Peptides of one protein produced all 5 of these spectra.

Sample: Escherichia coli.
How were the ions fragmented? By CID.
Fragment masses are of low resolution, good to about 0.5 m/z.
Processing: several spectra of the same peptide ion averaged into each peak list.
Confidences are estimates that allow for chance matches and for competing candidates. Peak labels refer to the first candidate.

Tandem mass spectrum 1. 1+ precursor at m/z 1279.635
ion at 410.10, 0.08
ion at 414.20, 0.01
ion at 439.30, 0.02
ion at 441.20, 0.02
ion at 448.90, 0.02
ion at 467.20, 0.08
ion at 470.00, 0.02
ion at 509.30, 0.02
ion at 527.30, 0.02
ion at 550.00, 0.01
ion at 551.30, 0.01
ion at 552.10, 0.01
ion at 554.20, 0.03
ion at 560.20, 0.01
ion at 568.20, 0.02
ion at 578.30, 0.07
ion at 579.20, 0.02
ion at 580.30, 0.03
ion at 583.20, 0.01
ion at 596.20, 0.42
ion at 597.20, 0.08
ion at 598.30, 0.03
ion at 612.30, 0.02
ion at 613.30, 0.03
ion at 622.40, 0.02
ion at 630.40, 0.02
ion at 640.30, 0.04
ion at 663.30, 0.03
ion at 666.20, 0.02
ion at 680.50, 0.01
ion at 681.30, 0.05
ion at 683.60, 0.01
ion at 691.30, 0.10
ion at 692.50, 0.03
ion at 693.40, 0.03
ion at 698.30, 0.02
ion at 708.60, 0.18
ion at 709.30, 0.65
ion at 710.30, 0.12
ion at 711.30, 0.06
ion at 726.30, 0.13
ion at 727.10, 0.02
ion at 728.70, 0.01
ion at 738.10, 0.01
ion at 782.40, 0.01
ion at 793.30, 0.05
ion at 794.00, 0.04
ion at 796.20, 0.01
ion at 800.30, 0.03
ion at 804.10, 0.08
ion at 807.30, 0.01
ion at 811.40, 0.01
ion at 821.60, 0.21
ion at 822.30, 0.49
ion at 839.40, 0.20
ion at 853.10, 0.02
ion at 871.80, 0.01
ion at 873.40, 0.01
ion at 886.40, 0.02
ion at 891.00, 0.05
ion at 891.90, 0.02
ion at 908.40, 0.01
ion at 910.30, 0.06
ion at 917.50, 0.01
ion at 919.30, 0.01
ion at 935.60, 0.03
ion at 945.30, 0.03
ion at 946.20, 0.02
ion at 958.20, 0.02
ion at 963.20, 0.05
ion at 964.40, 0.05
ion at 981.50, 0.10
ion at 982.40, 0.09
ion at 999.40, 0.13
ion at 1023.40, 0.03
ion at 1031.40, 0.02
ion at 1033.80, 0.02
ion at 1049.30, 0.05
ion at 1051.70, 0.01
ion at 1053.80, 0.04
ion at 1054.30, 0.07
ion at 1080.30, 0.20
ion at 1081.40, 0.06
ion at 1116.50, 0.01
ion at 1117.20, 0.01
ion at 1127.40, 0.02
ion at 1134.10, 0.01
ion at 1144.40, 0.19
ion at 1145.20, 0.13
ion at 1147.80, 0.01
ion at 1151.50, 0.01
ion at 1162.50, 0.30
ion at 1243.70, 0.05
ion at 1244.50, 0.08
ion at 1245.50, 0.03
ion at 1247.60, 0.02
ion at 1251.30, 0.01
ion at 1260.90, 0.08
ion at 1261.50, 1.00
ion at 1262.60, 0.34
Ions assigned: 726.30 b8, 839.40 b9 +I, 999.40 b10 +C[Carbamidomethyl], 1162.50 b11 +Y, 596.20 b7-NH3, 709.30 b8-NH3, 822.30 b9-NH3, 981.50 b10-H2O, 1144.40 b11-H2O, 1261.50 p-H2O, 597.20 b7-NH3 iso1, 710.30 b8-NH3 iso1
Proposed sequence: QAGLGGEIIC[Carbamidomethyl]YV, 0.99

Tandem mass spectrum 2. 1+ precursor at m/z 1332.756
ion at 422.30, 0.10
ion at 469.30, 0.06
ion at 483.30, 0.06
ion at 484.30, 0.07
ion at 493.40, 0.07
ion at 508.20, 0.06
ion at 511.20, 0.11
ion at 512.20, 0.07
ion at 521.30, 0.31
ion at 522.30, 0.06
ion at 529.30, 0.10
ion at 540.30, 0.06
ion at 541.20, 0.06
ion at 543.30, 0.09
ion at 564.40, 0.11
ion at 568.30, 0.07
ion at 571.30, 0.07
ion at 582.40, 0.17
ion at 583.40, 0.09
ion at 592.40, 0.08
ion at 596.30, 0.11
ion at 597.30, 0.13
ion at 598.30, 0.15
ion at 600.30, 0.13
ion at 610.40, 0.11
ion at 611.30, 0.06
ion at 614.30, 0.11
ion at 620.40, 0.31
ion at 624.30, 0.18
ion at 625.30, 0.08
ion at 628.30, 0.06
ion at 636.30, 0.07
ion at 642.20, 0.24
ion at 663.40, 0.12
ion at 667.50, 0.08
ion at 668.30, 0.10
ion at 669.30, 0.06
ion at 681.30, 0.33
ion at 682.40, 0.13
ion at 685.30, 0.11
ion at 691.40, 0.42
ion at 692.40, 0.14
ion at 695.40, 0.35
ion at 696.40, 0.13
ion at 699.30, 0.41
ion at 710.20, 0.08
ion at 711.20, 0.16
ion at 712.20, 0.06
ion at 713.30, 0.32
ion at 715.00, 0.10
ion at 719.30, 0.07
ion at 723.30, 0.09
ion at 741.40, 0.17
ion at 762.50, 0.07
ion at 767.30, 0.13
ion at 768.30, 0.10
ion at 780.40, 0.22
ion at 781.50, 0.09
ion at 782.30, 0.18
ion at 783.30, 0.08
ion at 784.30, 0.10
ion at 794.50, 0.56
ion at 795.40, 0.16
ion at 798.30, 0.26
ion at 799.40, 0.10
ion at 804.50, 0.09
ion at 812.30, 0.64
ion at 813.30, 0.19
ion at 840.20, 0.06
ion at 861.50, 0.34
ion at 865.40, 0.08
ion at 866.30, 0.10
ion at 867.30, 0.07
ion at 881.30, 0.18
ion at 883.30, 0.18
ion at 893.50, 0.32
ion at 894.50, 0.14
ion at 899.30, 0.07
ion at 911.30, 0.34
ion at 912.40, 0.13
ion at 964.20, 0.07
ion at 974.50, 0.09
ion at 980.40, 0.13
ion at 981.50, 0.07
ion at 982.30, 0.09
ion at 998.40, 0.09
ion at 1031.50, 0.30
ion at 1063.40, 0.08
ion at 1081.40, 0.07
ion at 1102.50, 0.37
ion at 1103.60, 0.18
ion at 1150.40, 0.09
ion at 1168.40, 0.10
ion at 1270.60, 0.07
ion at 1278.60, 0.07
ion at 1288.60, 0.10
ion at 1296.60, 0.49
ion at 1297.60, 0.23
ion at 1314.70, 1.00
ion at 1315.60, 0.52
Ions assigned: 521.30 y5, 620.40 y6 +V, 691.40 y7 +A, 804.50 y8 +I, 861.50 y9 +G, 974.50 y10 +L, 1031.50 y11 +G, 1102.50 y12 +A, 529.30 b6, 642.20 b7 +I, 713.30 b8 +A, 812.30 b9 +V, 911.30 b10 +V, 998.40 b11 +S, 624.30 b7-H2O, 695.40 b8-H2O, 794.50 b9-H2O, 893.50 b10-H2O, 980.40 b11-H2O, 1168.40 b13-H2O, 614.30 a7, 685.30 a8, 784.30 a9, 1314.70 p-H2O, 522.30 y5 iso1, 625.30 b7-H2O iso1, 692.40 y7 iso1, 696.40 b8-H2O iso1, 795.40 b9-H2O iso1, 813.30 b9 iso1, 894.50 b10-H2O iso1, 912.40 b10 iso1, 981.50 b11-H2O iso1, 1103.60 y12 iso1
Proposed sequence: VMAGLGIAVVSTSK, 0.99

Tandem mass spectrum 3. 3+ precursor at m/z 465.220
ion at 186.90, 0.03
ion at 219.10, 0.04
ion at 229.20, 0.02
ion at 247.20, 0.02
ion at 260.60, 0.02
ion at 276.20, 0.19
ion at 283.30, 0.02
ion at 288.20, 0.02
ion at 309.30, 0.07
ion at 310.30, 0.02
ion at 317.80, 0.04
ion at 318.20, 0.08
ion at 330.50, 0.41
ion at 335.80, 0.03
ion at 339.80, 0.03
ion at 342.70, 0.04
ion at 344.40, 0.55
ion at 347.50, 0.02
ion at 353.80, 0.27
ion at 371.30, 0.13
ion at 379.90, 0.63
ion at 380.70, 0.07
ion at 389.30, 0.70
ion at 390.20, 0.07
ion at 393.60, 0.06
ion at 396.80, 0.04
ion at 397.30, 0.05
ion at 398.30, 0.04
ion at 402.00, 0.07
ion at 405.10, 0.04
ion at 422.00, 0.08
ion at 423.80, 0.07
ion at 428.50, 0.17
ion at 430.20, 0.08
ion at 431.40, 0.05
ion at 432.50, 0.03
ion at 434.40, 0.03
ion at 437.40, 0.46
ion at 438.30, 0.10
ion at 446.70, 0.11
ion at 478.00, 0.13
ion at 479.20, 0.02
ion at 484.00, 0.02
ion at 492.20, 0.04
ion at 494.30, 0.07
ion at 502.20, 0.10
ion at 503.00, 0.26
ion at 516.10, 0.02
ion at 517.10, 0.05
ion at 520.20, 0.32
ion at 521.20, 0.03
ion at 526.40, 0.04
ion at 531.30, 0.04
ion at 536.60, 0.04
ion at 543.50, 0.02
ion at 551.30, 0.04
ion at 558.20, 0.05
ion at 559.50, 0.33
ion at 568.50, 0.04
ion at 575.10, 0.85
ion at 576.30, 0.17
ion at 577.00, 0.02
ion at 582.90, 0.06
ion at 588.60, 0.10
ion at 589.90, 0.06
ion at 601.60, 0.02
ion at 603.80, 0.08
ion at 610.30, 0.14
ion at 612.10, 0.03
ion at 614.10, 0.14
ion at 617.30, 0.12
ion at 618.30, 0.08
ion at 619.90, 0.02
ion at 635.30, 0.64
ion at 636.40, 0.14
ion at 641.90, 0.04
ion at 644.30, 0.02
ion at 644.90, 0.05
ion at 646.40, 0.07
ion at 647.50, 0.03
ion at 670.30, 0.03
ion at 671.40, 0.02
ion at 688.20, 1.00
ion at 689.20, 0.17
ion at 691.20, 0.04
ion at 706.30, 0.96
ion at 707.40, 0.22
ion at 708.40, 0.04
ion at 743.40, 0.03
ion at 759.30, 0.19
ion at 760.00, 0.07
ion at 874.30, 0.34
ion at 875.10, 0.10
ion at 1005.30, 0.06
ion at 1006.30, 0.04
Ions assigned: 276.20 y2 +TR, 389.30 y3 +L, 520.20 y4 +M, 635.30 y5 +D, 318.20 y5++, 706.30 y6 +A, 353.80 y6++, 478.00 b4, 575.10 b5 +P, 688.20 b6 +I, 344.40 b6++, 759.30 b7 +A, 379.90 b7++, 874.30 b8 +D, 437.40 b8++, 1005.30 b9 +M, 503.00 b9++, 559.50 b10++ +L, 610.30 b11++ +T, 502.20 y4-H2O, 617.30 y5-H2O, 371.30 b7-H2O++, 390.20 y3 iso1, 521.20 y4 iso1, 636.40 y5 iso1, 689.20 b6 iso1, 707.40 y6 iso1, 1006.30 b9 iso1
Proposed sequence: SM[Oxidation]QDPIADMLTR, 0.99

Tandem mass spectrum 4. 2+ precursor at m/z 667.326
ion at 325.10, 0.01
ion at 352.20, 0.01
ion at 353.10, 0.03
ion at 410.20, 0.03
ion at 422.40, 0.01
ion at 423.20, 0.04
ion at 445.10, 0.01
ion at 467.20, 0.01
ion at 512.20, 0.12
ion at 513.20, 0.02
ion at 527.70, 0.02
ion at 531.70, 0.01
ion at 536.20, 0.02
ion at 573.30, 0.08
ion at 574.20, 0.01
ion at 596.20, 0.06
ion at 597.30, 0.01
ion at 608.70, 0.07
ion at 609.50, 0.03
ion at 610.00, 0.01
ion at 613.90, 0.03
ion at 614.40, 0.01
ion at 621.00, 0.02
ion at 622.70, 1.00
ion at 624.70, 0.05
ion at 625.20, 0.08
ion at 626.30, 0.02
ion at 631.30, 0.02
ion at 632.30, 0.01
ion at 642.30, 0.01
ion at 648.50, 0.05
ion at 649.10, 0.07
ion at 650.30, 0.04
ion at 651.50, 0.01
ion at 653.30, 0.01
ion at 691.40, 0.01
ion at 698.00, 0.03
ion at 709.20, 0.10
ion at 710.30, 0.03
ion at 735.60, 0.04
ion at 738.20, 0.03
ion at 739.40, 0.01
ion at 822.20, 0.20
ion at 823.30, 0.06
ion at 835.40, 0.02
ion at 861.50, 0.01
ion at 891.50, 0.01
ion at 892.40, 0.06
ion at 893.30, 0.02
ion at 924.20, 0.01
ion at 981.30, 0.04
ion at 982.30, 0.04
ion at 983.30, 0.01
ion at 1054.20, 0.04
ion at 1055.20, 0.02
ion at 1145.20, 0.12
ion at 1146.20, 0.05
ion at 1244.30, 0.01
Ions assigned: 512.20 y4, 625.20 y5 +I, 738.20 y6 +I, 981.30 y9 +GGE, 353.10 b4, 410.20 b5 +G, 596.20 b7 +GE, 709.20 b8 +I, 822.20 b9 +I, 982.30 b10 +C[Carbamidomethyl], 1145.20 b11 +Y, 513.20 y4 iso1, 597.30 b7 iso1, 626.30 y5 iso1, 710.30 b8 iso1, 823.30 b9 iso1, 983.30 b10 iso1, 1146.20 b11 iso1
Proposed sequence: Q[Gln->pyro-Glu]AGLGGEIIC[Carbamidomethyl]YVA, 0.99

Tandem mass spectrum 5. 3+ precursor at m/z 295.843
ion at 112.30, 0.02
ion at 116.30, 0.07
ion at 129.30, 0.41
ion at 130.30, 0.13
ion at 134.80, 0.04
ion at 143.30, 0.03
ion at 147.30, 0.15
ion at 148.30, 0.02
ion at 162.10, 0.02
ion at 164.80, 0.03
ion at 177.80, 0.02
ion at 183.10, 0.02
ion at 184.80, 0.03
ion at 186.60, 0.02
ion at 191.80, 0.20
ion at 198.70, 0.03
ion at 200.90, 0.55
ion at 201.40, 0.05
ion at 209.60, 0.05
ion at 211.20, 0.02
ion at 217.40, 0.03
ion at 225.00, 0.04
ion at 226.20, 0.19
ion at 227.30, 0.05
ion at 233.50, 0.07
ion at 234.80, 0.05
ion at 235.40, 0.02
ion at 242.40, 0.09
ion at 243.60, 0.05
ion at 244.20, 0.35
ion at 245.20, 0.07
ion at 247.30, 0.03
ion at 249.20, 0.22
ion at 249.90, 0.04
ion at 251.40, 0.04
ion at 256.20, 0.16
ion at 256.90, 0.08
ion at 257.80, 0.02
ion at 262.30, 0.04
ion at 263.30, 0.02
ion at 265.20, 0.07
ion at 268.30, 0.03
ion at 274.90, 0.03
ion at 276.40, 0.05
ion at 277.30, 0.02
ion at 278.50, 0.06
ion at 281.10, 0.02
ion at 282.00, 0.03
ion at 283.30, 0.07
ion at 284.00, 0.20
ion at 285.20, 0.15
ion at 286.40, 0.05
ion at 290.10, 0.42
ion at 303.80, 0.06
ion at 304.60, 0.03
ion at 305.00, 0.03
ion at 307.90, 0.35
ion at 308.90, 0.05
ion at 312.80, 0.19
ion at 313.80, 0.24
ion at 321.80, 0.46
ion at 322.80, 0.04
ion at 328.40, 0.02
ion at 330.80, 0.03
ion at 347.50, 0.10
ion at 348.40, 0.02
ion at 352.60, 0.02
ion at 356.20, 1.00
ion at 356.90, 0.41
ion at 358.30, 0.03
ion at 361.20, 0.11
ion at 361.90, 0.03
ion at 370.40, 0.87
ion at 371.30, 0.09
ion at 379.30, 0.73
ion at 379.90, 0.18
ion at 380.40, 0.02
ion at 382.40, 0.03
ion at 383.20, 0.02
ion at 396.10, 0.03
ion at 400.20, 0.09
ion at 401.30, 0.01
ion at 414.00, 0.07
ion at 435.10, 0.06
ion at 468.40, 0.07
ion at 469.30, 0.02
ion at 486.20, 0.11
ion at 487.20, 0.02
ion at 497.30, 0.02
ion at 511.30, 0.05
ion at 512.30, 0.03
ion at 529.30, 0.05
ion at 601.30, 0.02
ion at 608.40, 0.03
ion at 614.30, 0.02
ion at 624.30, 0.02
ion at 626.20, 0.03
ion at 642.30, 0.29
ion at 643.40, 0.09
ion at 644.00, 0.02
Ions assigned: 147.30 y1 +K, 244.20 y2 +P, 486.20 y4 +EL, 601.30 y5 +D, 400.20 b3 +RKD, 200.90 b3++, 529.30 b4 +E, 642.30 b5 +L, 321.80 b5++, 370.40 b6++ +P, 226.20 y2-H2O, 256.20 b4-H2O++, 312.80 b5-H2O++, 361.20 b6-H2O++, 290.10 p-H2O+++, 401.30 b3 iso1, 487.20 y4 iso1, 643.40 b5 iso1
Proposed sequence: RKDELPK, 0.98

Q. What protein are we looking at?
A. Small ribosomal subunit protein uS8 (rpsH, P0A7W7).

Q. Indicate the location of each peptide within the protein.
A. SMQDPIADMLTR (2-13), RKDELPK (88-94), VMAGLGIAVVSTSK (95-108), QAGLGGEIICYV (118-129), QAGLGGEIICYVA (118-130).

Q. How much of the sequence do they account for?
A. The peptides cover 46 of the 130 residues, i.e. 35%.